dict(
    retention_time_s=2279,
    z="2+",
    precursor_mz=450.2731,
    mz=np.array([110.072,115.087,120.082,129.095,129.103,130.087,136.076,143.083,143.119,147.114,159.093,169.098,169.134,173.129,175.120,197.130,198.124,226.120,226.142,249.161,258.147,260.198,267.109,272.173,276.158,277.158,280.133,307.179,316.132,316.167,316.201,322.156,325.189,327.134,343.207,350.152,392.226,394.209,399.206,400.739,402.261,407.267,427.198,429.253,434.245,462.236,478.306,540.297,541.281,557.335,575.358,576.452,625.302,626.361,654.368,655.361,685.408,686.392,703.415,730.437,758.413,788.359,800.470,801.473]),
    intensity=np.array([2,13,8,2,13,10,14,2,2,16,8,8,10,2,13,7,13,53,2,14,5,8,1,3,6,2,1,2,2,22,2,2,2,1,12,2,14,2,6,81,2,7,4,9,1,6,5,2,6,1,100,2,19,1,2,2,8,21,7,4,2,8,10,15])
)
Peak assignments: y1 at 147.114, y2 at 260.198, y3 at 407.267, y4 at 478.306, y5 at 575.358, y6 at 703.415, y7 at 800.470, y7^2 at 400.739, b2 at 197.130, b3 at 325.189, y1-18 at 129.103, y1-17 at 130.087, y6-17 at 686.392, y7-17^2 at 392.226, b3-18 at 307.179, a2 at 169.134, internal-PA at 169.098, internal-PQ-28 at 198.124, internal-PQ at 226.120, internal-PAF at 316.167, internal-PQPA at 394.209, internal-PAFL at 429.253, internal-PQPAF at 541.281, internal-PQPAFL at 654.368, imm. F at 120.082
Candidate: VPQPAFLK
Estimated confidence: very high
Modified residues: none
Molecular formula: C44H70N10O10
Monoisotopic mass: 898.5276 Da
Mass error: +4.5 ppm
Cleavages seen: 7 of 7
Taxon: Homo sapiens
Measured neutral mass: 898.532 Da
Order not fixed by the main ion series: none

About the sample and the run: Sample species: Homo sapiens. The experiment used HCD for fragmentation.